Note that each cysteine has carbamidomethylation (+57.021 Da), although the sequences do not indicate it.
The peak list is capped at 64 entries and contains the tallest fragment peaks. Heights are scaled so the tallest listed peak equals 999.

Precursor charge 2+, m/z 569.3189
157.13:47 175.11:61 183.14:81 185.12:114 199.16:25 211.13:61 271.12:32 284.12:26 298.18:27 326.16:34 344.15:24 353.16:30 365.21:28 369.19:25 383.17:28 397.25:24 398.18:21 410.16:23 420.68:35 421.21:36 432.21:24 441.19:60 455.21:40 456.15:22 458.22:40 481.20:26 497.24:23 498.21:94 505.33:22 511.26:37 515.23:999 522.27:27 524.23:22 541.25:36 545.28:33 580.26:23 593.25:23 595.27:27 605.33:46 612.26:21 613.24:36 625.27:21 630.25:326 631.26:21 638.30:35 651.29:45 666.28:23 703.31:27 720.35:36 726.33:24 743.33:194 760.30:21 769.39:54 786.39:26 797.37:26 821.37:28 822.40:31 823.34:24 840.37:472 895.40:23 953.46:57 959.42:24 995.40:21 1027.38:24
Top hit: AILPIDGPWR
Confidence in the match: 0.99
Formula: C54H84N14O13 | Calculated mass: 1136.6342 Da | Share of listed intensity explained: 66% | Residues whose order the peaks leave open: A1-I2, P8-W9
Assignments:
y1	175.11
b2	185.12
b3	298.18
y2-NH3	344.15
y3-NH3	441.19
y3	458.22
y4-H2O	497.24
y4-NH3	498.21
y4	515.23
b6-H2O	605.33
y5-H2O	612.26
y5-NH3	613.24
y5	630.25
y5 M+1	631.26
y6-NH3	726.33
y6	743.33
y7-H2O	822.40
y7	840.37
y8	953.46

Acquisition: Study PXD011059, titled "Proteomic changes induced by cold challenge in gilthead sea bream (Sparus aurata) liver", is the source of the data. This one is from Sparus aurata. The proteins were cleaved with trypsin. Acquired on Q-Tof Ultima. The fragment scans are low resolution (about ±0.5 m/z).